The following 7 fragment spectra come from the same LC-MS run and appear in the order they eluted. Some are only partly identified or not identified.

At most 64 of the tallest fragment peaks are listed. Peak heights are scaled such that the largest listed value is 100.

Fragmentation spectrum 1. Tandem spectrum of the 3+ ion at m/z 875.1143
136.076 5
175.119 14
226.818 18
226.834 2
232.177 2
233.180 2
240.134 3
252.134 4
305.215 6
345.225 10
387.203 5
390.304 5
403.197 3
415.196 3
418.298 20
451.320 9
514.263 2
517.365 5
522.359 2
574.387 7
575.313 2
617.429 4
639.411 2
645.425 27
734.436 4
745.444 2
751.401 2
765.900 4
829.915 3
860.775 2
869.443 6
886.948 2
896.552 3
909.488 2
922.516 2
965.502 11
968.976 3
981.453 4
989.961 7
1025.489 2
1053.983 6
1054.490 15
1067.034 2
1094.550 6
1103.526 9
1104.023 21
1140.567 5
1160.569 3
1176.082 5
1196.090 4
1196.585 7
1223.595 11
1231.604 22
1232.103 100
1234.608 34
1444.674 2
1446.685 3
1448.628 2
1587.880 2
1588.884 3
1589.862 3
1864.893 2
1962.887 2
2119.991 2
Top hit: [TMTpro]-LVGAPPGYVGYEEGGYLTEAVR with a sodium ion in place of a proton (+21.982 Da); the site is not settled (0.40)
Identified fragments:
136.076 5 immonium Y
175.119 14 y1
226.818 18 unknown
226.834 2 unknown
232.177 2 unknown
233.180 2 unknown
240.134 3 unknown
252.134 4 int PPG
305.215 6 whole tag
345.225 10 y3
387.203 5 unknown
390.304 5 a1
403.197 3 unknown
415.196 3 int PPGY
418.298 20 b1
451.320 9 unknown
514.263 2 int PPGYV
517.365 5 b2
522.359 2 unknown
574.387 7 b3
575.313 2 y5
617.429 4 a4
639.411 2 unknown
645.425 27 b4
734.436 4 unknown
745.444 2 unknown
751.401 2 unknown
765.900 4 unknown
829.915 3 unknown
860.775 2 unknown
869.443 6 precursor-17^3
886.948 2 unknown
896.552 3 b7
909.488 2 unknown
922.516 2 unknown
965.502 11 y9
968.976 3 unknown
981.453 4 y18-17^2
989.961 7 y18^2
1025.489 2 y19^2
1053.983 6 y20^2
1054.490 15 y20^2 isotope
1067.034 2 unknown
1094.550 6 y10
1103.526 9 y21^2
1104.023 21 y21^2 isotope
1140.567 5 unknown
1160.569 3 unknown
1176.082 5 unknown
1196.090 4 unknown
1196.585 7 unknown
1223.595 11 unknown
1231.604 22 unknown
1232.103 100 unknown
1234.608 34 unknown
1444.674 2 unknown
1446.685 3 unknown
1448.628 2 y13-17
1587.880 2 unknown
1588.884 3 unknown
1589.862 3 unknown
1864.893 2 unknown
1962.887 2 unknown
2119.991 2 unknown

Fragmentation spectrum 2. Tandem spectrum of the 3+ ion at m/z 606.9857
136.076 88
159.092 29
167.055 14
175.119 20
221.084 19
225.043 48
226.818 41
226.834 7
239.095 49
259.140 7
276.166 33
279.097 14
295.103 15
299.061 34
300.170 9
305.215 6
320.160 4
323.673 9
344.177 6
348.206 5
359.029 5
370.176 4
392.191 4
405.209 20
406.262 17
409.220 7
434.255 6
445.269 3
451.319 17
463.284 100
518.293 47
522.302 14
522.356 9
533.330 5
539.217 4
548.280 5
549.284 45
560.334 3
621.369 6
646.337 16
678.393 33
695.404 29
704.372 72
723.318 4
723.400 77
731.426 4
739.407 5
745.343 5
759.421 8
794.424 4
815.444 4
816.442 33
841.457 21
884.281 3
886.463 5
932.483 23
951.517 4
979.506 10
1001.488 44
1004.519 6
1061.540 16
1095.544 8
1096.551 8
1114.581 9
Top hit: [TMTpro]-TGPYYDLWLETR at M+1 (0.99)
Formula: C79[13C]7H125N17[15N]2O24
Bonds covered: 11 of 11
Identified fragments:
136.076 88 immonium Y
159.092 29 immonium W
167.055 14 unknown
175.119 20 y1
221.084 19 unknown
225.043 48 unknown
226.818 41 unknown
226.834 7 unknown
239.095 49 unknown
259.140 7 y2-17
276.166 33 y2
279.097 14 int YD
295.103 15 unknown
299.061 34 unknown
300.170 9 int LW
305.215 6 whole tag
320.160 4 unknown
323.673 9 unknown
344.177 6 y5-17^2
348.206 5 unknown
359.029 5 unknown
370.176 4 unknown
392.191 4 unknown
405.209 20 y3
406.262 17 b1
409.220 7 unknown
434.255 6 unknown
445.269 3 b2-18
451.319 17 unknown
463.284 100 b2
518.293 47 y4
522.302 14 unknown
522.356 9 unknown
533.330 5 unknown
539.217 4 int PYYD
548.280 5 y8^2
549.284 45 unknown
560.334 3 b3
621.369 6 unknown
646.337 16 unknown
678.393 33 unknown
695.404 29 a4
704.372 72 y5
723.318 4 unknown
723.400 77 b4
731.426 4 unknown
739.407 5 unknown
745.343 5 unknown
759.421 8 unknown
794.424 4 unknown
815.444 4 unknown
816.442 33 unknown
841.457 21 unknown
884.281 3 unknown
886.463 5 b5
932.483 23 y7
951.517 4 unknown
979.506 10 unknown
1001.488 44 b6
1004.519 6 unknown
1061.540 16 unknown
1095.544 8 y8
1096.551 8 y8 isotope
1114.581 9 b7

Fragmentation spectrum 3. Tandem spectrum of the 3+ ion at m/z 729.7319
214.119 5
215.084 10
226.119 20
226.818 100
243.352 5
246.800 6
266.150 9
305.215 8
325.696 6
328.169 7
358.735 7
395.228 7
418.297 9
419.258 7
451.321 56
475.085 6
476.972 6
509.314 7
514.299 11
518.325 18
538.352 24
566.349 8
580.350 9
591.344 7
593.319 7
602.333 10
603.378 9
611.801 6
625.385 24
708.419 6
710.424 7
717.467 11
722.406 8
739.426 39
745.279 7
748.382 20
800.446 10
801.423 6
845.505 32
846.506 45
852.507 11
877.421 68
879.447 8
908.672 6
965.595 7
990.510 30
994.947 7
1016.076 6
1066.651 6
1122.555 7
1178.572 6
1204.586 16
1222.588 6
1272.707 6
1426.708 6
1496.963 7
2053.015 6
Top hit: [TMTpro]-NVN[Deamidated]DELMTLLNSSK[TMTpro] (0.95)
Formula: C81[13C]14H161N19[15N]4O32S
Bonds covered: 12 of 13
Identified fragments:
214.119 5 unknown
215.084 10 unknown
226.119 20 unknown
226.818 100 unknown
243.352 5 unknown
246.800 6 unknown
266.150 9 unknown
305.215 8 whole tag
325.696 6 unknown
328.169 7 unknown
358.735 7 unknown
395.228 7 unknown
418.297 9 unknown
419.258 7 b1
451.321 56 y1
475.085 6 unknown
476.972 6 unknown
509.314 7 unknown
514.299 11 unknown
518.325 18 b2
538.352 24 y2
566.349 8 unknown
580.350 9 unknown
591.344 7 unknown
593.319 7 unknown
602.333 10 unknown
603.378 9 unknown
611.801 6 unknown
625.385 24 y3
708.419 6 unknown
710.424 7 unknown
717.467 11 unknown
722.406 8 y4-17
739.426 39 y4
745.279 7 unknown
748.382 20 b4
800.446 10 unknown
801.423 6 unknown
845.505 32 unknown
846.506 45 unknown
852.507 11 y5
877.421 68 b5
879.447 8 unknown
908.672 6 unknown
965.595 7 y6
990.510 30 b6
994.947 7 unknown
1016.076 6 unknown
1066.651 6 y7
1122.555 7 unknown
1178.572 6 unknown
1204.586 16 b8-18
1222.588 6 b8
1272.707 6 unknown
1426.708 6 unknown
1496.963 7 unknown
2053.015 6 unknown

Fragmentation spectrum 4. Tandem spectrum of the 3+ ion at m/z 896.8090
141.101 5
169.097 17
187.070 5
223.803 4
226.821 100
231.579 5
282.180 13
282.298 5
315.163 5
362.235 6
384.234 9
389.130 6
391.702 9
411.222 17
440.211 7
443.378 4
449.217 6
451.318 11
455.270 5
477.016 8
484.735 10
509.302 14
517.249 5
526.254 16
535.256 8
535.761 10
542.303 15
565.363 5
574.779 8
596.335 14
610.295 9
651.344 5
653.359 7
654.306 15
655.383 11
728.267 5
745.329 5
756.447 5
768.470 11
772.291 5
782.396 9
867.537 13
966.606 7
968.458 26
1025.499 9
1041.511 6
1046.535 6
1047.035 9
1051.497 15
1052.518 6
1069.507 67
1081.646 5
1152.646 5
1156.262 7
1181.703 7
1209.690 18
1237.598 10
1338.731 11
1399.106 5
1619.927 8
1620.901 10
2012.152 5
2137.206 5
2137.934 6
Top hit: no peptide assigned

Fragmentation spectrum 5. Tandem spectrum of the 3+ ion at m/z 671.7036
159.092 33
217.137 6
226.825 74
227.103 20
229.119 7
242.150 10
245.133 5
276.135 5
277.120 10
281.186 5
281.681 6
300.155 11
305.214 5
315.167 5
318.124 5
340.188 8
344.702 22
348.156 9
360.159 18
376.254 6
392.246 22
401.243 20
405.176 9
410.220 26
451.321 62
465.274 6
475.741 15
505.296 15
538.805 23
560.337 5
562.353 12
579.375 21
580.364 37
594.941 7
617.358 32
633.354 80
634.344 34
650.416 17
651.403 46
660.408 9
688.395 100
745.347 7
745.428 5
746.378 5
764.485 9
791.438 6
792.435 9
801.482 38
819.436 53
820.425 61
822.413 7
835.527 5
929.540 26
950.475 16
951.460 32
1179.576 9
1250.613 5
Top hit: [TMTpro]-AEQWMLDALAQ[Deamidated]K[TMTpro] (0.70); [TMTpro]-AEQWMIDALAQ[Deamidated]K[TMTpro] (0.25)
Identified fragments under the best match:
159.092 33 immonium W
217.137 6 unknown
226.825 74 unknown
227.103 20 unknown
229.119 7 unknown
242.150 10 unknown
245.133 5 unknown
276.135 5 unknown
277.120 10 unknown
281.186 5 unknown
281.681 6 unknown
300.155 11 int LDA
305.214 5 whole tag
315.167 5 unknown
318.124 5 unknown
340.188 8 unknown
344.702 22 unknown
348.156 9 unknown
360.159 18 int MLD
376.254 6 b1
392.246 22 unknown
401.243 20 unknown
405.176 9 unknown
410.220 26 unknown
451.321 62 y1
465.274 6 unknown
475.741 15 unknown
505.296 15 b2
538.805 23 unknown
560.337 5 unknown
562.353 12 y2-18
579.375 21 unknown
580.364 37 y2
594.941 7 unknown
617.358 32 unknown
633.354 80 b3
634.344 34 unknown
650.416 17 unknown
651.403 46 y3
660.408 9 unknown
688.395 100 unknown
745.347 7 unknown
745.428 5 unknown
746.378 5 unknown
764.485 9 y4
791.438 6 a4
792.435 9 unknown
801.482 38 unknown
819.436 53 b4
820.425 61 unknown
822.413 7 unknown
835.527 5 y5
929.540 26 unknown
950.475 16 b5
951.460 32 unknown
1179.576 9 unknown
1250.613 5 unknown

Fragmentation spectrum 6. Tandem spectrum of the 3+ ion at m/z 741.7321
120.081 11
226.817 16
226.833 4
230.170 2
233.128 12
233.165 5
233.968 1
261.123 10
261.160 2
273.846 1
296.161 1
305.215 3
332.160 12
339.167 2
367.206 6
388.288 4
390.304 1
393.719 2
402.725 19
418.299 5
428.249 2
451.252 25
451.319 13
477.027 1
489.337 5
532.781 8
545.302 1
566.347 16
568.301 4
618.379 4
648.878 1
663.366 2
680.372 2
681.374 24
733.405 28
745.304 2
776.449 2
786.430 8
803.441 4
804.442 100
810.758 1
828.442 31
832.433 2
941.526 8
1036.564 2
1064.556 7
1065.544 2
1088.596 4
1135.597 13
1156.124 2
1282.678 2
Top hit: [TMTpro]-IAEDAPYAFLFN[Deamidated]DK[TMTpro] (0.99)
Formula: C92[13C]14H157N17[15N]4O30
Bonds covered: 12 of 13
Identified fragments:
120.081 11 immonium F
226.817 16 unknown
226.833 4 unknown
230.170 2 unknown
233.128 12 int PY-28
233.165 5 int FL-28
233.968 1 unknown
261.123 10 int PY
261.160 2 int FL
273.846 1 unknown
296.161 1 unknown
305.215 3 whole tag
332.160 12 int APY
339.167 2 unknown
367.206 6 unknown
388.288 4 unknown
390.304 1 a1
393.719 2 unknown
402.725 19 unknown
418.299 5 b1
428.249 2 unknown
451.252 25 unknown
451.319 13 y1
477.027 1 unknown
489.337 5 b2
532.781 8 unknown
545.302 1 unknown
566.347 16 y2
568.301 4 unknown
618.379 4 b3
648.878 1 unknown
663.366 2 y3-18
680.372 2 unknown
681.374 24 y3
733.405 28 b4
745.304 2 unknown
776.449 2 a5
786.430 8 b5-18
803.441 4 unknown
804.442 100 b5
810.758 1 unknown
828.442 31 y4
832.433 2 unknown
941.526 8 y5
1036.564 2 a7
1064.556 7 b7
1065.544 2 unknown
1088.596 4 y6
1135.597 13 b8
1156.124 2 unknown
1282.678 2 unknown

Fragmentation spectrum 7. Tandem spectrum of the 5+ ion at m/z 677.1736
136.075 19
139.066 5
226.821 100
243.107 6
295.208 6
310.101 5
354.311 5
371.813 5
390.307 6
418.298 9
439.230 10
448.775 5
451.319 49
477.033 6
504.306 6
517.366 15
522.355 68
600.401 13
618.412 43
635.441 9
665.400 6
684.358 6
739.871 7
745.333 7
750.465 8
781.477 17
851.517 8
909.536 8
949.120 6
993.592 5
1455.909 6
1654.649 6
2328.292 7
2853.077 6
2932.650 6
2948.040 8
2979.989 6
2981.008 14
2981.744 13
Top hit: [TMTpro]-LVTYQTDANGQPVN[Deamidated]QILVEAATDIAK[TMTpro] (0.40); [TMTpro]-LVTYQTDAN[Deamidated]GQPVNQILVEAATDIAK[TMTpro] (0.25); [TMTpro]-LVTYQTDANGQPVNQ[Deamidated]ILVEAATDIAK[TMTpro] (0.10); [TMTpro]-LVTYQTDANGQ[Deamidated]PVNQILVEAATDIAK[TMTpro] (0.10)
Identified fragments under the best match:
136.075 19 immonium Y
139.066 5 unknown
226.821 100 unknown
243.107 6 int ANG
295.208 6 unknown
310.101 5 unknown
354.311 5 unknown
371.813 5 unknown
390.307 6 a1
418.298 9 b1
439.230 10 unknown
448.775 5 unknown
451.319 49 y1
477.033 6 unknown
504.306 6 unknown
517.366 15 b2
522.355 68 y2
600.401 13 b3-18
618.412 43 b3
635.441 9 y3
665.400 6 unknown
684.358 6 unknown
739.871 7 unknown
745.333 7 unknown
750.465 8 y4
781.477 17 b4
851.517 8 y5
909.536 8 b5
949.120 6 unknown
993.592 5 y7
1455.909 6 unknown
1654.649 6 unknown
2328.292 7 unknown
2853.077 6 unknown
2932.650 6 unknown
2948.040 8 unknown
2979.989 6 unknown
2981.008 14 unknown
2981.744 13 unknown

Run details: Enzymatic digestion was performed using trypsin. Data were collected on Orbitrap Fusion Lumos.